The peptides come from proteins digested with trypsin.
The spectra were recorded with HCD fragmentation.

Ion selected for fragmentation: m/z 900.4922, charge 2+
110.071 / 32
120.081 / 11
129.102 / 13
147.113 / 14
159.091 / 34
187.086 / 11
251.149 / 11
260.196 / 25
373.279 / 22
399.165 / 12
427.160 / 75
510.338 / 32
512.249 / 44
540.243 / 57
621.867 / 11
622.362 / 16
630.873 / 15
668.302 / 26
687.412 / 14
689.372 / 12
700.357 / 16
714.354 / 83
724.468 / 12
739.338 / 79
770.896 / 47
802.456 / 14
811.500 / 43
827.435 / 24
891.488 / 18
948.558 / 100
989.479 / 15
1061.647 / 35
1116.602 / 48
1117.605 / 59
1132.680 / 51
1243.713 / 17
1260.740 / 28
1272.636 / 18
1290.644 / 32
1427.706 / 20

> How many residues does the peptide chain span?
Residue count: 15.

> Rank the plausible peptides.
[-17.0265]-QEWIQAIHSTIHLLK
Certainty: 99%

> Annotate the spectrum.
948.558 [y8] | 714.354 [b12 2+] | 739.338 [b6] | 427.160 [b3] | 540.243 [b4] | 1132.680 [y10] | 770.896 [b13 2+] | 512.249 [a4] | 811.500 [y7] | 1061.647 [y9] | 159.091 [Imm-W] | 110.071 [Imm-H] | 510.338 [y4] | 1290.644 [b11] | 1260.740 [y11] | 668.302 [b5] | 260.196 [y2] | 827.435 [b14 2+] | 373.279 [y3] | 1427.706 [b12] | 1272.636 [b11-H2O] | 891.488 [prec-H2O 2+] | 1243.713 [y11-NH3] | 622.362 [y11-NH3 2+] | 989.479 [b8] | 630.873 [y11 2+] | 687.412 [y12 2+] | 147.113 [y1] | 129.102 [y1-H2O] | 724.468 [y6] | 399.165 [a3] | 621.867 [y11-H2O 2+] | 251.149 [internal IH]

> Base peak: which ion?
Ion: y8. m/z: 948.558. Corresponds to the last 8 residues (HSTIHLLK), charge 1+.

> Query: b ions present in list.
b3, b4, b5, b6, b8, b11, b12, b13 and b14.